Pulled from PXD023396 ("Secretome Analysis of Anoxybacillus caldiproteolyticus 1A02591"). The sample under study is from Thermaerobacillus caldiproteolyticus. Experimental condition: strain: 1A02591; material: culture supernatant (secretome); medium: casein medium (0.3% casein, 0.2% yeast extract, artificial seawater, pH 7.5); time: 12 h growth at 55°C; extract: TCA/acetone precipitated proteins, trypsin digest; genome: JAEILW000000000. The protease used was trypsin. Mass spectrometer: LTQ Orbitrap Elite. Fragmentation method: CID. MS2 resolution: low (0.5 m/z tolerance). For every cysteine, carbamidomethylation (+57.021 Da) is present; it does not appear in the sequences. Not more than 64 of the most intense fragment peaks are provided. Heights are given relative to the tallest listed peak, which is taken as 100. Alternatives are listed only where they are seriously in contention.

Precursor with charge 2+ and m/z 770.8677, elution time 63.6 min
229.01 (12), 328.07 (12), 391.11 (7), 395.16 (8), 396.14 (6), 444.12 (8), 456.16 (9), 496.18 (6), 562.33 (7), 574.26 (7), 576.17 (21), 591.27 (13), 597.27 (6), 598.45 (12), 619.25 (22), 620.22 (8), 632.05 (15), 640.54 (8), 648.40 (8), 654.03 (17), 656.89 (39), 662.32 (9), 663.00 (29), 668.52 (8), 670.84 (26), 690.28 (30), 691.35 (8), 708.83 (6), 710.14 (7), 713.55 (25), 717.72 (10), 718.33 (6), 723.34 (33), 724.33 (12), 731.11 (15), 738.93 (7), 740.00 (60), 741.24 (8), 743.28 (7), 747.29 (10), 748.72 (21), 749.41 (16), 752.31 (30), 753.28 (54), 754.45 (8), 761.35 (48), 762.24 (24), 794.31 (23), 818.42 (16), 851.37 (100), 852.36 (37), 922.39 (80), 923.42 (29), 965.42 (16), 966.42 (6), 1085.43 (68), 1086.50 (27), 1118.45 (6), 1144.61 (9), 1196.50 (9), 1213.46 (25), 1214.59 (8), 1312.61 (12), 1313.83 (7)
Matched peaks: 229.01 (b2); 328.07 (b3); 444.12 (y4-NH3); 456.16 (b4); 576.17 (y5); 591.27 (a5); 598.45 (y11-H2O++); 619.25 (b5); 620.22 (b5 13C); 656.89 (y12++); 662.32 (a6); 690.28 (b6); 691.35 (b6 13C); 723.34 (y6); 724.33 (y6 13C); 747.29 (b7); 794.31 (y7); 818.42 (b8); 851.37 (y8); 852.36 (y8 13C); 922.39 (y9); 923.42 (y9 13C); 965.42 (b9); 966.42 (b9 13C); 1085.43 (y10); 1086.50 (y10 13C); 1196.50 (y11-NH3); 1213.46 (y11); 1214.59 (y11 13C); 1312.61 (y12)
Call: VEVQYAGAFDQADK
Estimated confidence: 99%
Monoisotopic mass: 1539.7205 Da | Bonds covered: 8 of 13 | Taxon: Thermaerobacillus caldiproteolyticus | Residues whose order the peaks leave open: V1-E2, D10-K14